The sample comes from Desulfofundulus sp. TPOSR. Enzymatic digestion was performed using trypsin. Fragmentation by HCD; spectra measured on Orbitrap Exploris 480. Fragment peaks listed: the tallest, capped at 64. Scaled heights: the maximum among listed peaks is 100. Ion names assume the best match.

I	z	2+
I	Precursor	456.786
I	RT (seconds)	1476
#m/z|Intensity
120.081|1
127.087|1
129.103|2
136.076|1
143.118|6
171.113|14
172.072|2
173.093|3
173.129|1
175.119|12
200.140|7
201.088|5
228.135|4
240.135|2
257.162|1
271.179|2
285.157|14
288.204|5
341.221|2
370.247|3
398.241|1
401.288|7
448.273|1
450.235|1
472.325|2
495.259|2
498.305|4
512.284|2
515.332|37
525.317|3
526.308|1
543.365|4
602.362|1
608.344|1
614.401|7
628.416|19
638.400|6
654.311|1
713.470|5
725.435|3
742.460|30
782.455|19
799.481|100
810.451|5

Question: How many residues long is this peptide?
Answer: The peptide is 8 residues long.

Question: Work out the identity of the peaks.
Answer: 175.119 [y1 +R]; 288.204 [y2 +I]; 401.288 [y3 +L]; 515.332 [y4 +N]; 628.416 [y5 +I]; 742.460 [y6 +N]; 799.481 [y7 +G]; 171.113 [b2 +IG]; 285.157 [b3 +N]; 398.241 [b4 +I]; 512.284 [b5 +N]; 271.179 [y2-NH3]; 498.305 [y4-NH3]; 725.435 [y6-NH3]; 782.455 [y7-NH3]; 495.259 [b5-NH3]; 608.344 [b6-NH3]; 143.118 [a2]; 257.162 [a3]; 370.247 [a4]; 448.273 [p-NH3++]; 172.072 [internal-GN]; 200.140 [internal-NI-CO]; 228.135 [internal-NI]; 341.221 [internal-INL]

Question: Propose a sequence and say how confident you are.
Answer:
- IGNINLIR (99%)

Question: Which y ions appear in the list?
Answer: y1, y2, y3, y4, y5, y6 and y7.